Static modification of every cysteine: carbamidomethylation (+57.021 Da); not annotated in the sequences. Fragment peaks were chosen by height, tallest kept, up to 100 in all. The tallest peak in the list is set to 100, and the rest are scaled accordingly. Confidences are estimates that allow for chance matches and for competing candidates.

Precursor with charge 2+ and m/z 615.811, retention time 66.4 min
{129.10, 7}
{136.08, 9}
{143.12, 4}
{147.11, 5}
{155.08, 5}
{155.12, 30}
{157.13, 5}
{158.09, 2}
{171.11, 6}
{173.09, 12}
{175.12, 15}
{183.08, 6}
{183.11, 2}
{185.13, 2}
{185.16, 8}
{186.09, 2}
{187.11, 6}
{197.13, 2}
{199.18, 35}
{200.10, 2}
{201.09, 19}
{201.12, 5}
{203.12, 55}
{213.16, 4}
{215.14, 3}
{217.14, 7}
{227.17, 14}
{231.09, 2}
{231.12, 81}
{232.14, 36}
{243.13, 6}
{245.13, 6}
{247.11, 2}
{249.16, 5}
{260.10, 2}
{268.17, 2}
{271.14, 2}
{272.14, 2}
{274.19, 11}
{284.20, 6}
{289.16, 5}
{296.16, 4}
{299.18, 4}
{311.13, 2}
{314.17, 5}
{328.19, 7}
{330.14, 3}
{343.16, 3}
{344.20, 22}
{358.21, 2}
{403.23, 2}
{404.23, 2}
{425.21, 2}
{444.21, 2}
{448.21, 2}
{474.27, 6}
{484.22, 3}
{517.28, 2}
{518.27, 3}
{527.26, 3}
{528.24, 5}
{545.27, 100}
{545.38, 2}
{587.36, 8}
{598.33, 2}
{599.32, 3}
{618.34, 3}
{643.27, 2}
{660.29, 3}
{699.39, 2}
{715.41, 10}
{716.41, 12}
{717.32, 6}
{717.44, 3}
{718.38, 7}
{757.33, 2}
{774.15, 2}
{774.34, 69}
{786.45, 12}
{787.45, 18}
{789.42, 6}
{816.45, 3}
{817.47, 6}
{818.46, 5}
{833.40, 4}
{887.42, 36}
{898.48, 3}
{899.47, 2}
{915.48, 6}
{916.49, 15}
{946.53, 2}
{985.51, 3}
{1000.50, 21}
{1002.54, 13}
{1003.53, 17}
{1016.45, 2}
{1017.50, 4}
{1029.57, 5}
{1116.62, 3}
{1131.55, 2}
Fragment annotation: 175.12 = y1, 232.14 = y2, 545.27 = y5, 660.29 = y6, 717.32 = y7, 774.34 = y8, 887.42 = y9, 444.21 = y9^2+, 1000.50 = y10, 1131.55 = y11, 231.12 = b2, 344.20 = b3, 158.09 = y1-NH3, 330.14 = y3-NH3, 527.26 = y5-H2O, 528.24 = y5-NH3, 643.27 = y6-NH3, 203.12 = a2, 143.12 = int(LG-CO), 171.11 = int(LG), 199.18 = int(LL-CO), 217.14 = int(ML-CO), 227.17 = int(LL), 245.13 = int(ML), 284.20 = int(LLG), 343.16 = int(LGGD), 358.21 = int(MLL)
Sequence: VMLLGGDPTDGR
Posterior probability: 99%
Mods: none | Molecular formula: C51H87N15O18S | Intensity explained: 58% | Bonds covered: 9 of 11 | Source protein: Pirin family protein (Rmet_0273, Q1LRR7) | Protein positions: 236-247 | Taxon: Cupriavidus metallidurans | Observed mass: 1229.607 Da | Order not fixed by the main ion series: P8-D10
Further peaks fit a co-eluting peptide: EALEAQLAEVR/2 at m/z 614.83, with 201.09 = b2, 274.19 = y2, 314.17 = b3, 474.27 = y4, 715.41 = y6, 786.45 = y7, 915.48 = y8

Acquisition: The analysed material came from Cupriavidus metallidurans CH34. Experimental condition: medium: Tris-buffered mineral salt medium with sodium gluconate. enzyme=trypsin. Instrument = Orbitrap Exploris 480; fragmentation = HCD.